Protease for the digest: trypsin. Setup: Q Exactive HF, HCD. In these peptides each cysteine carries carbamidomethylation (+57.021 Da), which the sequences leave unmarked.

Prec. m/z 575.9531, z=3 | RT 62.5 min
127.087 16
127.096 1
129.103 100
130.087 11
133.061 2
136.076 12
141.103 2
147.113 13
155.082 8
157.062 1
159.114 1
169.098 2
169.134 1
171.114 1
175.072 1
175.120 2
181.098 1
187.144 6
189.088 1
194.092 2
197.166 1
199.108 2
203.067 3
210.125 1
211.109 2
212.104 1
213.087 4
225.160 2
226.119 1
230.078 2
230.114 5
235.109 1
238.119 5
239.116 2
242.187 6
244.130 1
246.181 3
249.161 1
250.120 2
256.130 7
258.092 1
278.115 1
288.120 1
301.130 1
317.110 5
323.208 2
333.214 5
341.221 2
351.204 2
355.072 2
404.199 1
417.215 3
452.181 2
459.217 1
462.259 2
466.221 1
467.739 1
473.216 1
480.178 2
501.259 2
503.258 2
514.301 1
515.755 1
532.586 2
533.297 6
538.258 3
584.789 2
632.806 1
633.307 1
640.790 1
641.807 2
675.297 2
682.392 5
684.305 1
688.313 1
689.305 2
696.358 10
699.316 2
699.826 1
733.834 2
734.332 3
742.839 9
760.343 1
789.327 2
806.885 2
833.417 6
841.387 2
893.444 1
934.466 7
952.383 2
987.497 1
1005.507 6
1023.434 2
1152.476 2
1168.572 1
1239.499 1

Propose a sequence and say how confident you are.
  LKSDNYATHYAESVK, high, 99%

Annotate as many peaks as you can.
129.103 → y1-H2O
147.113 → y1
136.076 → immonium Y
130.087 → y1-NH3
696.358 → y6
742.839 → y13(2+)
934.466 → y8
1005.507 → y9
533.297 → y5
833.417 → y7
242.187 → b2
333.214 → y3
317.110 → internal SDN
538.258 → y14(3+)
246.181 → y2
734.332 → y13-NH3(2+)
417.215 → y7(2+)
641.807 → y11(2+)
225.160 → b2-NH3
699.316 → y12(2+)
733.834 → y13-H2O(2+)
584.789 → y10(2+)
480.178 → internal SDNY
462.259 → y4
806.885 → y14(2+)
503.258 → y9(2+)
473.216 → internal YATH
288.120 → internal AES
467.739 → y8(2+)
633.307 → y11-NH3(2+)
632.806 → b11(2+)
459.217 → y8-NH3(2+)
893.444 → b8
1168.572 → y10
515.755 → b9(2+)
987.497 → y9-H2O
688.313 → b12-H2O(2+)